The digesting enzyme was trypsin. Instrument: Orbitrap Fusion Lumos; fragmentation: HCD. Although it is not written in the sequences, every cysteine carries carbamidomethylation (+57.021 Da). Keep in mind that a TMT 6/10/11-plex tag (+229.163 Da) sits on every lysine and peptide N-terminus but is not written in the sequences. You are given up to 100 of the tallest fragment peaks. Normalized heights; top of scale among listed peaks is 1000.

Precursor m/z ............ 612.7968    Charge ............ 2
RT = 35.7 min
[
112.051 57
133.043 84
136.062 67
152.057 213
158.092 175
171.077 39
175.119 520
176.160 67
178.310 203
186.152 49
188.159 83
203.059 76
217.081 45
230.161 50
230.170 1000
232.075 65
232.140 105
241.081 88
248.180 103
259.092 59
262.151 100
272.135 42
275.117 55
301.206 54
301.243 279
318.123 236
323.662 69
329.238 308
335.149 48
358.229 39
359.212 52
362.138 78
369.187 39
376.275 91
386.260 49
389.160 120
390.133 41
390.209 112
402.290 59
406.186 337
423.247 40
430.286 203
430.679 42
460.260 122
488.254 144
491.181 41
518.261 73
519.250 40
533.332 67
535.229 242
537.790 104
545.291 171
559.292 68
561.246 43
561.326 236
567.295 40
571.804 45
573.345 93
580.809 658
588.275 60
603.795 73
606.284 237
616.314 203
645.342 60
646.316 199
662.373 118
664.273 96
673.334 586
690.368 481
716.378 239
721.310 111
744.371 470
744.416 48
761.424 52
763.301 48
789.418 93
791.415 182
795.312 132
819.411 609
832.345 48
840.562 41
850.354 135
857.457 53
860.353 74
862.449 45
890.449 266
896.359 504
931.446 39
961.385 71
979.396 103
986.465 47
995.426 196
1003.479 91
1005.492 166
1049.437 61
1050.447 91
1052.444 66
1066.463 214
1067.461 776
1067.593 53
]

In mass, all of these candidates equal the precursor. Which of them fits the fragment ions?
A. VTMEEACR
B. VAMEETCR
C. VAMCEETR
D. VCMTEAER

Candidate A. b and y ion matches: 13 for A, 5 for B, 3 for C and 3 for D.

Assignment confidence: firm
Peak annotations: 230.17: intact tag; 819.41: b(5); 175.12: y(1); 896.36: y(7); 690.37: b(4); 406.19: y(3); 329.24: b(1); 301.24: a(1); 890.45: b(6); 535.23: y(4); 318.12: y(2)-NH3; 561.33: b(3); 430.29: b(2); 791.42: a(5); 158.09: y(1)-NH3; 795.31: y(6); 389.16: y(3)-NH3; 662.37: a(4); 664.27: y(5); 133.04: immonium C(cam); 362.14: int. TME; 603.80: prec-H2O++; 533.33: a(3); 402.29: a(2); 335.15: y(2); 862.45: a(6); 491.18: int. TMEE; 390.13: int. MEE